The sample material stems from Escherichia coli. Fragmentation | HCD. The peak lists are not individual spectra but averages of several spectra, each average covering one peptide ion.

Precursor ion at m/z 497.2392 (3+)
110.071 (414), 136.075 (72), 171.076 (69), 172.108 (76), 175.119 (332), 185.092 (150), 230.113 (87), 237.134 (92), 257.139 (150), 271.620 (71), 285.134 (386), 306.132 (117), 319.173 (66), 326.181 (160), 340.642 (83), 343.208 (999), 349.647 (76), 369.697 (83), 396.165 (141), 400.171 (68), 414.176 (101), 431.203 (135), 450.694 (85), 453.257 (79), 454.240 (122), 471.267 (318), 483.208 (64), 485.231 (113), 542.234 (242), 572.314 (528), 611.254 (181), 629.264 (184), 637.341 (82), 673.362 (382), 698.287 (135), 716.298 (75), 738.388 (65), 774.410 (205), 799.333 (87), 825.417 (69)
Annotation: 175.12: y1 +R | 343.21: y3 +PA | 172.11: y3++ | 471.27: y4 +Q | 572.31: y5 +T | 673.36: y6 +T | 774.41: y7 +T | 285.13: b2 +HF | 414.18: b3 +E | 542.23: b4 +Q | 271.62: b4++ | 629.26: b5 +S | 716.30: b6 +S | 326.18: y3-NH3 | 453.26: y4-H2O | 454.24: y4-NH3 | 396.17: b3-H2O | 611.25: b5-H2O | 306.13: b5-H2O++ | 698.29: b6-H2O | 349.65: b6-H2O++ | 799.33: b7-H2O | 400.17: b7-H2O++ | 450.69: b8-H2O++ | 257.14: a2 | 230.11: int. TQ | 110.07: Imm-H
Peptide: HFEQSSTTTQPAR, confident
Modifications: none
Molecular formula: C62H96N20O23
Share of listed intensity explained: 84%
Cleavages seen: 10 of 12
From protein: Cytochrome bd-I ubiquinol oxidase subunit 1 (cydA, P0ABJ9)